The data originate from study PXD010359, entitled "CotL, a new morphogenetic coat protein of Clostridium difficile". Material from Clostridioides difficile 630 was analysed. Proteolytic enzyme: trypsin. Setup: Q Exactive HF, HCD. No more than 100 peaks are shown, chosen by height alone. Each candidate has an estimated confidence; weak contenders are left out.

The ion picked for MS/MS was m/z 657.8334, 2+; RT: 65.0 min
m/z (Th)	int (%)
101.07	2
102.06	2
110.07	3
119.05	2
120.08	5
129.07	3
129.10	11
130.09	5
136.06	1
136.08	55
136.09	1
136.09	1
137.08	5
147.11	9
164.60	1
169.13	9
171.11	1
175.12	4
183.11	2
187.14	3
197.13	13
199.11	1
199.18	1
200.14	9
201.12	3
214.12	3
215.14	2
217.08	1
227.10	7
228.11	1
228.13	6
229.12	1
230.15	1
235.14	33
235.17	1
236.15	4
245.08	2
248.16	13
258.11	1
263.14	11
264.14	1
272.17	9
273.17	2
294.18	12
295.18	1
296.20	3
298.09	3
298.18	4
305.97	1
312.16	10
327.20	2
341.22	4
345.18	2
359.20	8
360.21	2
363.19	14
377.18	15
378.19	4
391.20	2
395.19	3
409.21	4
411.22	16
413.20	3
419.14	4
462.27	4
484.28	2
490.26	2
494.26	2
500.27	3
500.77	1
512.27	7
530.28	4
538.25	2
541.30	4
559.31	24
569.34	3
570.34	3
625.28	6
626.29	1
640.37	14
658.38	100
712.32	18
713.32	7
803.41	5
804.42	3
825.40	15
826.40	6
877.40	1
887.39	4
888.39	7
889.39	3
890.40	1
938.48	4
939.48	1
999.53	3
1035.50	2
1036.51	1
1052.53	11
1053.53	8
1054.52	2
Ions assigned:
- y1 +K, 147.11
- y2 +F, 294.18
- y3 +D, 409.21
- y4 +E, 538.25
- y5 +S, 625.28
- y6 +S, 712.32
- y7 +I, 825.40
- y7(2+), 413.20
- y8 +L, 938.48
- y9 +N, 1052.53
- b2 +YV, 263.14
- b3 +N, 377.18
- b4 +L, 490.26
- y1-H2O, 129.10
- y1-NH3, 130.09
- y3-H2O, 391.20
- y9-NH3, 1035.50
- a2, 235.14
- internal IS-H2O, 183.11
- internal NL-CO, 200.14
- internal IS, 201.12
- internal VN, 214.12
- internal SE, 217.08
- internal NL, 228.13
- internal ED, 245.08
- internal VNL, 327.20
- internal NLI, 341.22
- internal SSED, 419.14
- immonium E, 102.06
- immonium F, 120.08
- immonium Y, 136.08
- immonium Y+i, 137.08
- a2+i, 236.15
- b2+i, 264.14
- y2+i, 295.18
- b3+i, 378.19
- y5+i, 626.29
- y6+i, 713.32
- y7+i, 826.40
- y8+i, 939.48
- y9-NH3+i, 1036.51
- y9+i, 1053.53
- y9+2i, 1054.52
Call: YVNLISSEDFK
Match probability: 99%
Chemical formula: C60H91N13O20
Calculated mass: 1313.6503 Da
Share of listed intensity explained: 47%
Cleavages seen: 9 of 10
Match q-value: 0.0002
Species: Clostridioides difficile
Residues whose order the peaks leave open: Y1-V2